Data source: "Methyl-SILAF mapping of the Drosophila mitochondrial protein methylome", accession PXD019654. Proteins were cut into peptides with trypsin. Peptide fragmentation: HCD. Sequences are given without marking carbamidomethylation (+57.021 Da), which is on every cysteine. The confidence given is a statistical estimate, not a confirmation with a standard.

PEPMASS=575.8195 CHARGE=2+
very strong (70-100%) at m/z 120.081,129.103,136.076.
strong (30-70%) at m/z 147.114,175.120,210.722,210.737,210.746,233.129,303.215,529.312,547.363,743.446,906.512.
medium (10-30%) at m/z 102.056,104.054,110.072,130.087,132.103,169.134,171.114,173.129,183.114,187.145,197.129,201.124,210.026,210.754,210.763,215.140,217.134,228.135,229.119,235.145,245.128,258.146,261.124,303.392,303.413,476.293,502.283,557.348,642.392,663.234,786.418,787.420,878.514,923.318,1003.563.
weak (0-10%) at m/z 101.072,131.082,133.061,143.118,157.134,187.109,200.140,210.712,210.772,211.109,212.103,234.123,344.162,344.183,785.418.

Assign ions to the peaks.
102.06	Imm-E
120.08	Imm-F
136.08	Imm-Y
175.12	y1
217.13	a2
245.13	b2
303.22	y2
502.28	y8(2+)
529.31	y4
642.39	y5
743.45	y6
906.51	y7
1003.56	y8

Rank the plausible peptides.
FPYTIPEKR
Certainty: firm, 99%

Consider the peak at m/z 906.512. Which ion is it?
m/z 906.512 is identified as y7, representing the last 7 residues (YTIPEKR), charge 1+.

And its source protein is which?
Leucine-rich PPR motif-containing protein, mitochondrial (bsf, Q9VJ86), residues 1369 to 1377.

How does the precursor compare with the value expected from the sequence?
Calculation gives m/z 575.8164, hence an error of +5.4 ppm.

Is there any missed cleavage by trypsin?
The sequence shows 1: after K8.